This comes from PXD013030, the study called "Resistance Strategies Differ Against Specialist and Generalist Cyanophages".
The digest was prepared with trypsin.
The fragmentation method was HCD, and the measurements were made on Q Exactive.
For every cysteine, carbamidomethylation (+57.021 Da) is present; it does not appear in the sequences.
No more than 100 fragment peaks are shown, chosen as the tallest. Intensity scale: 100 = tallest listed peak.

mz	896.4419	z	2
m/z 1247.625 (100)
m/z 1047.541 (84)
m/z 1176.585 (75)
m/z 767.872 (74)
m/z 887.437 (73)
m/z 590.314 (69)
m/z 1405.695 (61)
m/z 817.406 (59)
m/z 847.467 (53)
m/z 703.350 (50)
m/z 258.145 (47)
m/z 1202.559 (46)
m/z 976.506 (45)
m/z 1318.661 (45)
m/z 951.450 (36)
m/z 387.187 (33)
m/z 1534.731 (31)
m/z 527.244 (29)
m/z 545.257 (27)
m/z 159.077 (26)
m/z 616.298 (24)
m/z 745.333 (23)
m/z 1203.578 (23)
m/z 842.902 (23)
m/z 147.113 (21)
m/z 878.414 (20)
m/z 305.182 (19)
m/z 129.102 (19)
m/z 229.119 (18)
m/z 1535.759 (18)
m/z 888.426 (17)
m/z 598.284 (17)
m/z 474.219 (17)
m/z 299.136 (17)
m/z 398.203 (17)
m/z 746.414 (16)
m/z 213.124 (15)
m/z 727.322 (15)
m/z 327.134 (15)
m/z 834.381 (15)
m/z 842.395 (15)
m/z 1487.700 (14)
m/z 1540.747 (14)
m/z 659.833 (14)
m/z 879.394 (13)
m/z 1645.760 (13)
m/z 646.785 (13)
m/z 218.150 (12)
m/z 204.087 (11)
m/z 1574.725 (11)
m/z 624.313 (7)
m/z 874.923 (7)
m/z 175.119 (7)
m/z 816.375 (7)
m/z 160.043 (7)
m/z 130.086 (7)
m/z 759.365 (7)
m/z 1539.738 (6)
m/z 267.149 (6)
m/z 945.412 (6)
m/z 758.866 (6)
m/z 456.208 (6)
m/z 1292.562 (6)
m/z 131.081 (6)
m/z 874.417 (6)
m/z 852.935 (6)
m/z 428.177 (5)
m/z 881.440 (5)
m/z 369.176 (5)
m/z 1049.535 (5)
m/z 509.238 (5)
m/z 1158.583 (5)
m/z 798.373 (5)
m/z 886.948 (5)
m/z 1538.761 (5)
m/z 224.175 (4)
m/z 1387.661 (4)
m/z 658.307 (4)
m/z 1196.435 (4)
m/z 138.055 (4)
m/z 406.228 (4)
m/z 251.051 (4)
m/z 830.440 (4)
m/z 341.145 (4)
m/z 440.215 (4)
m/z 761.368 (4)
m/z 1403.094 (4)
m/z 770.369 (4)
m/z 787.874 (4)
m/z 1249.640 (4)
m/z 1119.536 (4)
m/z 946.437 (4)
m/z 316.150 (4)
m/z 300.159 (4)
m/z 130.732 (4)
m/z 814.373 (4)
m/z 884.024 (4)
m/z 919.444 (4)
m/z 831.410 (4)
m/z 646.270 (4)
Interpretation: SAVESAAEAETRPSTSAK
Confidence: secure, 99%
Formula: C72H122N22O31
Calculated monoisotopic mass: 1790.8646 Da
Matched intensity: 75%
Bond coverage: 15 of 17
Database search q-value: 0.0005
Measured neutral mass: 1790.869 Da
Marked peaks:
m/z 147.113: y1 +K
m/z 218.150: y2 +A
m/z 305.182: y3 +S
m/z 406.228: y4 +T
m/z 590.314: y6 +PS
m/z 746.414: y7 +R
m/z 847.467: y8 +T
m/z 976.506: y9 +E
m/z 1047.541: y10 +A
m/z 1176.585: y11 +E
m/z 1247.625: y12 +A
m/z 624.313: y12 2+
m/z 1318.661: y13 +A
m/z 659.833: y13 2+
m/z 1405.695: y14 +S
m/z 703.350: y14 2+
m/z 1534.731: y15 +E
m/z 767.872: y15 2+
m/z 817.406: y16 2+ +V
m/z 159.077: b2 +SA
m/z 258.145: b3 +V
m/z 387.187: b4 +E
m/z 474.219: b5 +S
m/z 545.257: b6 +A
m/z 616.298: b7 +A
m/z 745.333: b8 +E
m/z 816.375: b9 +A
m/z 945.412: b10 +E
m/z 1202.559: b12 +TR
m/z 1487.700: b15 +PST
m/z 1574.725: b16 +S
m/z 787.874: b16 2+
m/z 1645.760: b17 +A
m/z 129.102: y1-H2O
m/z 130.086: y1-NH3
m/z 830.440: y8-NH3
m/z 1158.583: y11-H2O
m/z 758.866: y15-H2O 2+
m/z 759.365: y15-NH3 2+
m/z 369.176: b4-H2O
m/z 456.208: b5-H2O
m/z 527.244: b6-H2O
m/z 598.284: b7-H2O
m/z 727.322: b8-H2O
m/z 814.373: b17-H2O 2+
m/z 131.081: a2
m/z 887.437: precursor-H2O 2+
m/z 229.119: internal VE
m/z 316.150: internal VES